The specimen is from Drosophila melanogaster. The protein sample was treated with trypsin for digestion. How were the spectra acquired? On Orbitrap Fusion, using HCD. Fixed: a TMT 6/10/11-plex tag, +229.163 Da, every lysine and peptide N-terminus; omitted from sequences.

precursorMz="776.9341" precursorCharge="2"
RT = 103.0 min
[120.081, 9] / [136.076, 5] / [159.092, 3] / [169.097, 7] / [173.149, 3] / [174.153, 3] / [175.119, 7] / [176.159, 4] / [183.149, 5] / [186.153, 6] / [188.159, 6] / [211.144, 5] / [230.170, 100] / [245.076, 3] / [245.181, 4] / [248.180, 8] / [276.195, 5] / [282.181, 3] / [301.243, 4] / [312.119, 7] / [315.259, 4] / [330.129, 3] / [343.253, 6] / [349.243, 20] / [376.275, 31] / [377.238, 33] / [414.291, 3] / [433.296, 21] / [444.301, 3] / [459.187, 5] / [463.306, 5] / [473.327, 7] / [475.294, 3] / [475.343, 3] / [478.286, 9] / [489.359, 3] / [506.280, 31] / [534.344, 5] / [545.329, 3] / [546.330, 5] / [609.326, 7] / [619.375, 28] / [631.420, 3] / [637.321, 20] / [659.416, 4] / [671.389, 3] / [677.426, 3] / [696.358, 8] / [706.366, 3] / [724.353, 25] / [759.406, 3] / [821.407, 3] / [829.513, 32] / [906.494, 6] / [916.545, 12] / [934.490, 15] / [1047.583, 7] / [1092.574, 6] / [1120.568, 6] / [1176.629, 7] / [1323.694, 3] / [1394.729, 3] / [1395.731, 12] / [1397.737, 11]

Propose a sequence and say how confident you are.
{"FEMSPIWGK": 0.99}

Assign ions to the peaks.
m/z 230.170: cleaved tag
m/z 377.238: b1
m/z 829.513: y5
m/z 376.275: y1
m/z 506.280: b2
m/z 619.375: y3
m/z 724.353: b4
m/z 433.296: y2
m/z 637.321: b3
m/z 349.243: a1
m/z 934.490: b6
m/z 916.545: y6
m/z 478.286: a2
m/z 120.081: imm F
m/z 696.358: a4
m/z 1047.583: y7
m/z 609.326: a3
m/z 1176.629: y8
m/z 1120.568: b7
m/z 906.494: a6
m/z 1092.574: a7
m/z 183.149: int PI-CO
m/z 211.144: int PI
m/z 159.092: imm W
m/z 821.407: b5

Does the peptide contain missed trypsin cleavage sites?
Zero missed sites.

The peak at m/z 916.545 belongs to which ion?
It is y6 at m/z 916.545: the last 6 residues (SPIWGK), charge 1+.